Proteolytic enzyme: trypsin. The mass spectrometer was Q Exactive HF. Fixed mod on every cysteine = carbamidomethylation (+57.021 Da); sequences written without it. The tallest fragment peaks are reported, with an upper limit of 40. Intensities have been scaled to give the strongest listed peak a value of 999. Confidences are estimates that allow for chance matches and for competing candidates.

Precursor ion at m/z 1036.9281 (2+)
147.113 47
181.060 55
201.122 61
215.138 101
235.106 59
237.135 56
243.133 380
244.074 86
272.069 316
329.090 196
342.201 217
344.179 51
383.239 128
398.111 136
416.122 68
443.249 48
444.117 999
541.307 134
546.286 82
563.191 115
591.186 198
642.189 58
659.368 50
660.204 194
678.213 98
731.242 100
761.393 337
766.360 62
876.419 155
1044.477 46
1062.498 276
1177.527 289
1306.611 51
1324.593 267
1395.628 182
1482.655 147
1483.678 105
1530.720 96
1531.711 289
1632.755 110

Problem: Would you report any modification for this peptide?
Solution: Reportable modification: yes; cyclisation to pyroglutamate on the N-terminus.

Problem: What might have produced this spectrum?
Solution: [Gln->pyro-Glu]-QCGDFSAFDWDGYGTHVK
Certainty: 99%

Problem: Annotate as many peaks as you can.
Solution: 444.117 b4, 761.393 y7, 272.069 b2, 1177.527 y10, 1062.498 y9, 1324.593 y11, 591.186 b5, 329.090 b3, 660.204 b6-H2O, 1395.628 y12, 876.419 y8, 1482.655 y13, 541.307 y5, 383.239 y3, 563.191 a5, 731.242 b7-H2O, 678.213 b6, 244.074 a2, 416.122 a4, 235.106 int FS, 237.135 int HV, 147.113 y1

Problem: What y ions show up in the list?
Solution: y1, y3, y5, y7, y8, y9, y10, y11, y12 and y13.

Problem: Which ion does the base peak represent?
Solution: The identity of the m/z 444.117 peak is b4: the first 4 residues (QCGD), charge 1+.

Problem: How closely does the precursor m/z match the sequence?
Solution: The calculated m/z is 1036.9258, so the error is +2.2 ppm.

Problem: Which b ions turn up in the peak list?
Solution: b2, b3, b4, b5 and b6.